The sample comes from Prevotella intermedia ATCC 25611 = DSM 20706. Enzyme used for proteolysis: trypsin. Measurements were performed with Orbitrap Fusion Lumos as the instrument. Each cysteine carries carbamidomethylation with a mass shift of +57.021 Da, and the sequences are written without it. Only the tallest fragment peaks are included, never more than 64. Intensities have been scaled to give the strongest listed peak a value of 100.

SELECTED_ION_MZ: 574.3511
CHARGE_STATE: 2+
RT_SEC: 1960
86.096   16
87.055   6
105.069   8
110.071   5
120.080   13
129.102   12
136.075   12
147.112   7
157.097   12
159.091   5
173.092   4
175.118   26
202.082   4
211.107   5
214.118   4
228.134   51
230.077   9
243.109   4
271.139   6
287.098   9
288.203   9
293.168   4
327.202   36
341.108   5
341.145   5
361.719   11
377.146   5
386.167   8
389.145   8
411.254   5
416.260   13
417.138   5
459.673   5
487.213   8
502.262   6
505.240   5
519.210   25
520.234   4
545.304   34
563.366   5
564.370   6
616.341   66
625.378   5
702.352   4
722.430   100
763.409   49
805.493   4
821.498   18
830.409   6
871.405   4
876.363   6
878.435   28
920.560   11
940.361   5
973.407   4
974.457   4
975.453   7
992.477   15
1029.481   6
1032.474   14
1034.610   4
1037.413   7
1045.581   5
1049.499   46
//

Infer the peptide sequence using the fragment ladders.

The precursor appears at m/z 574.3511 with charge 2+; its neutral mass is 1146.688 Da.

y series, C-terminal end first, starting from the mass of water plus a proton (19.018):
y1 175.118: +156.100 = R
y2 288.203: +113.085 = L/I
y? 625.378: +337.175 = a stretch of undetermined residues
y? 722.430: +97.052 = P
y? 821.498: +99.068 = V
y? 920.560: +99.062 = V
y? 1034.610: +114.050 = N
How far from the last y ion to MH+? 113.08 = L/I

b ions read from the N-terminal end; the starting point is a proton (1.007):
b2 228.134: +227.127 = a gap that could be A + R, or L/I + N, or Q + V
b3 327.202: +99.068 = V

Sequence with mass gaps: LNVVP<gap 337.175>LR. Leu and Ile weigh the same, so both are written L.

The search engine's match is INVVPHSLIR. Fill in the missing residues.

- HSL: calculated 337.175, observed 337.175
Peptide mass: 1146.687 Da (calculated).

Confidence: high
Interpreted peaks:
mz,ion
86.10,Imm-L/I
87.06,Imm-N
110.07,Imm-H
175.12,y1
211.11,b2-NH3
228.13,b2
288.20,y2
327.20,b3
361.72,y6^2
411.25,y7^2
625.38,y5
722.43,y6
821.50,y7
920.56,y8
1034.61,y9
Probably mixed in: VGNDFAEQLR, charge 2, m/z 574.79; its peaks: b2 157.10, b3 271.14, b4 386.17, y3 416.26, y4 545.30, y5 616.34, y6 763.41, y7 878.44, b9 974.46, y8 992.48, y9 1049.50